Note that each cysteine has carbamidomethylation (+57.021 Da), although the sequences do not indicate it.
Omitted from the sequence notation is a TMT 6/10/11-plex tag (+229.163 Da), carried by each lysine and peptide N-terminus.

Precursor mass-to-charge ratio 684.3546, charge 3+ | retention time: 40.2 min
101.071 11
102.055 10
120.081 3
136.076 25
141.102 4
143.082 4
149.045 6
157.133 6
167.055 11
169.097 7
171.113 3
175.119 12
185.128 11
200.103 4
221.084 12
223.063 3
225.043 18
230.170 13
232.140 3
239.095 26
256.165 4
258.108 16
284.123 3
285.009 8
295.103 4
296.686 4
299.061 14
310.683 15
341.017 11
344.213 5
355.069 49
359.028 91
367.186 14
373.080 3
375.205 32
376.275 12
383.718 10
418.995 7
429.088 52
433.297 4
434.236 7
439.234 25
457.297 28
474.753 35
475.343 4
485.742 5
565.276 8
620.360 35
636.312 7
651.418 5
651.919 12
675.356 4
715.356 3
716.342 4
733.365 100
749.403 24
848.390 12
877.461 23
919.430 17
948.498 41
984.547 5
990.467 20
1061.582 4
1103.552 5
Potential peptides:
* NLYEQALAADPAMSTAR - 99%
Mods: only the fixed ones
Chemical formula: C85[13C]4H144N23[15N]O29S
Backbone bonds with an ion: 14 of 16
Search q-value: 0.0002
Stretches of unproven order: S14-A16
Fragment annotation:
- 175.12: y1
- 434.24: y4
- 565.28: y5
- 636.31: y6
- 733.37: y7
- 367.19: y7^2
- 848.39: y8
- 919.43: y9
- 990.47: y10
- 1103.55: y11
- 716.34: y14^2
- 344.21: b1
- 457.30: b2
- 620.36: b3
- 749.40: b4
- 877.46: b5
- 948.50: b6
- 1061.58: b7
- 715.36: y7-H2O
- 256.17: int(ALA)
- 258.11: int(AAD)
- 284.12: int(ADP)
- 101.07: imm. Q
- 102.06: imm. E
- 136.08: imm. Y
- 230.17: whole tag

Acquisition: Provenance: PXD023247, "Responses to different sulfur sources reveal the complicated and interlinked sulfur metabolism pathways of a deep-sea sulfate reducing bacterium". The sample derives from Oceanidesulfovibrio marinus. Conditions of this sample: run type: fraction series; strain: CS1; material: cells. Protease for the digest: trypsin. The peptide ions were fragmented by HCD; the mass spectrometer was Q Exactive Plus.